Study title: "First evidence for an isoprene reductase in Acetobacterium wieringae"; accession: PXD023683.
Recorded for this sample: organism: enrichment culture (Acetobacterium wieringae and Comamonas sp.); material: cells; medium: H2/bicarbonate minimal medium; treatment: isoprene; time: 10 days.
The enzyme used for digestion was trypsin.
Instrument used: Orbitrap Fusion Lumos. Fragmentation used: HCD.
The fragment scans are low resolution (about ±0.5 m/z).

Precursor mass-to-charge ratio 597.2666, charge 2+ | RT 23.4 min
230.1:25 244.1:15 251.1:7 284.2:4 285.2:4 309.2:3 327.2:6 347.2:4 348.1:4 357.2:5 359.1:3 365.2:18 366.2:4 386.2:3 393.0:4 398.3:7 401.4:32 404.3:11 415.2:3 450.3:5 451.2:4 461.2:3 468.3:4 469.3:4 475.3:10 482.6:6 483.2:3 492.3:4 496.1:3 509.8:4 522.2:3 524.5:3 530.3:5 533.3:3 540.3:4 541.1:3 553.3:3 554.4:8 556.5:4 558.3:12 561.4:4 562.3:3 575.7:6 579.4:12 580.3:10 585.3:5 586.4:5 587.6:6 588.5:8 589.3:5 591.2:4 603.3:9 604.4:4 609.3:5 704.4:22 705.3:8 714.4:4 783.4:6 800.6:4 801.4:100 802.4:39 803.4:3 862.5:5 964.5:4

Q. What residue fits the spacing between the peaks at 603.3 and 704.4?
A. Gap: 101.1 | Match: threonine (T) | Residue mass: 101.0

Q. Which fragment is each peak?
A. y2 (244.1), y3 (404.3), y4 (475.3), y5 (603.3), y6 (704.4), y7 (801.4), y7^2 (401.4), y8 (964.5), b3 (230.1), b6 (591.2), y3-H2O (386.2), y5-H2O (585.3), y7-H2O (783.4), a4 (365.2), y5 iso1 (604.4), y6 iso1 (705.3), y7 iso1 (802.4)

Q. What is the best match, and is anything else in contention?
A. GGDYPTQAC[Carbamidomethyl]PK (prob. 99%)

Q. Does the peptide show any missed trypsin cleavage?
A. It has none.

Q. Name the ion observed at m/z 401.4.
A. The ion at m/z 401.4 is y7^2, corresponding to the last 7 residues (PTQACPK), charge 2+.

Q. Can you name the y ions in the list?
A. y2, y3, y4, y5, y6, y7 and y8.

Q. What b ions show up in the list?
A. b3 and b6.